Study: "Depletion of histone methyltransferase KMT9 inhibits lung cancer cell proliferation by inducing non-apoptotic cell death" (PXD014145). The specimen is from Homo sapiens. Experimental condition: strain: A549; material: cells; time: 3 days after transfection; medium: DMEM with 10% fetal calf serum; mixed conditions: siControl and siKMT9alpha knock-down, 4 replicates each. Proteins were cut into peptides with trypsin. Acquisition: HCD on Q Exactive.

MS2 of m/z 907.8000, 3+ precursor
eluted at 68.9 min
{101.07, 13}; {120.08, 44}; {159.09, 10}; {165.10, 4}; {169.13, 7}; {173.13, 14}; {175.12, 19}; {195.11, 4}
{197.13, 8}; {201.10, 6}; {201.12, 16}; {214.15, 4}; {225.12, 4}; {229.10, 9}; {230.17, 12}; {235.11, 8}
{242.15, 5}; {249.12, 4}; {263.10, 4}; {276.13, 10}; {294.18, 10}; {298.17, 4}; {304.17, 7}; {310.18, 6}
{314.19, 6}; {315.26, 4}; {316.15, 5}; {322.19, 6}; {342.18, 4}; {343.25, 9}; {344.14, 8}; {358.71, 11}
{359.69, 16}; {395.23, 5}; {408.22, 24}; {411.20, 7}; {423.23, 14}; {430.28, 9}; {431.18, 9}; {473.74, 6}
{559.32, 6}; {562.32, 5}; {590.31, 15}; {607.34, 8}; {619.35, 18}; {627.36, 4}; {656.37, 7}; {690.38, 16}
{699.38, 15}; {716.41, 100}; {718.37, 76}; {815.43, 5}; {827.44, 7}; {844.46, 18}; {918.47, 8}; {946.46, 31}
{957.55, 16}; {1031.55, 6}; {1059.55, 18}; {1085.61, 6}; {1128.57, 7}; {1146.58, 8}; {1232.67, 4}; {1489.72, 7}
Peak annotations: immonium Q = 101.07, immonium F = 120.08, int(PV-CO) = 169.13, int(LS-CO) = 173.13, y1 = 175.12, int(PP) = 195.11, int(PV) = 197.13, int(PM-CO) = 201.10, int(LS) = 201.12, int(QL-CO) = 214.15, int(PM) = 229.10, tag ion = 230.17, int(DF-CO) = 235.11, int(QL) = 242.15, int(TF) = 249.12, int(DF) = 263.10, int(FQ) = 276.13, int(PPV) = 294.18, int(PVT) = 298.17, y2-H2O = 304.17, y5 2+ = 310.18, a1 = 315.26, int(SLD) = 316.15, y2 = 322.19, int(PML) = 342.18, b1 = 343.25, int(LDD) = 344.14, y6 2+ = 358.71, int(PPVT) = 395.23, y3 = 423.23, b2 = 430.28, int(SLDD) = 431.18, a3 = 562.32, b3 = 590.31, y5 = 619.35, a4 = 690.38, y6-NH3 = 699.38, y6 = 716.41, b4 = 718.37, b5 = 815.43, y7-NH3 = 827.44, y7 = 844.46, a6 = 918.47, b6 = 946.46, y8 = 957.55, a7 = 1031.55, b7 = 1059.55, y9 = 1085.61, b8-H2O = 1128.57, b8 = 1146.58, y10 = 1232.67, b11 = 1489.72
Suggested sequence: [TMT6plex]-LSC[Carbamidomethyl]QPMLSLDDFQLQPPVTFR
P(correct): 0.99
Modifications: a TMT 6/10/11-plex tag on the N-terminus and carbamidomethylation on C3; Molecular formula: C119[13C]4H194N29[15N]O35S2; Monoisotopic mass: 2720.3869 Da; Matched intensity: 87%; Bond coverage: 17 of 20; Source protein: Nucleoplasmin-3 (NPM3, O75607); Organism: Homo sapiens; Order not fixed by the main ion series: L9-D11, P17-V18